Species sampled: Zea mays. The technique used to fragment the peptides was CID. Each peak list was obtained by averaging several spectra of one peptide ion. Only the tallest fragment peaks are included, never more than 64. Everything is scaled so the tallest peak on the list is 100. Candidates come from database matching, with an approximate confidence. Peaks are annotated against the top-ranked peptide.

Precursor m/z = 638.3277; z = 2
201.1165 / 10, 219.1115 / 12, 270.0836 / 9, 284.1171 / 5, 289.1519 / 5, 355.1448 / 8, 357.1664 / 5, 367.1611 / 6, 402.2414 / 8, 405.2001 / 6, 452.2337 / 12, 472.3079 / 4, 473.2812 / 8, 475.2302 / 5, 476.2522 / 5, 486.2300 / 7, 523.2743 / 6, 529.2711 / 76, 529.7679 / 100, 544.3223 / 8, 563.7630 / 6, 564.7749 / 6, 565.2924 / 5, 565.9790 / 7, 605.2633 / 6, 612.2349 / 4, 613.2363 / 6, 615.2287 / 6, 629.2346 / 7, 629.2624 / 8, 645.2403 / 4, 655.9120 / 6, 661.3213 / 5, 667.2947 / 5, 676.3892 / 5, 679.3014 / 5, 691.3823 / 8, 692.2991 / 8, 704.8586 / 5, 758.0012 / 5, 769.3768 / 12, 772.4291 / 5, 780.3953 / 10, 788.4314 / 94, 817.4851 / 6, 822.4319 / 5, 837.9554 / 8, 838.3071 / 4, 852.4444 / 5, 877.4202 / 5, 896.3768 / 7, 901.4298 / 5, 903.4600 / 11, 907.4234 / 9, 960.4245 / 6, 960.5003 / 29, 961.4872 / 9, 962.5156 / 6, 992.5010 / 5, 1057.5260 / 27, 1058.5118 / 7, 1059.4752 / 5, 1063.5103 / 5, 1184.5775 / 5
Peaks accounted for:
219.1115 b2
289.1519 y3
367.1611 PGDP internal
402.2414 y4
452.2337 y9(2+)
473.2812 y5
529.2711 y11(2+)
529.7679 y11(2+) isotope
544.3223 y6
564.7749 y12(2+)
691.3823 y7
788.4314 y8
903.4600 y9
960.5003 y10
1057.5260 y11
1058.5118 y11 isotope
Suggested sequence: FAPGDPFAALGGR (99%)
Modified residues: none; Chemical formula: C59H86N16O16; Explained intensity: 59%; Residues whose order the peaks leave open: G11-R13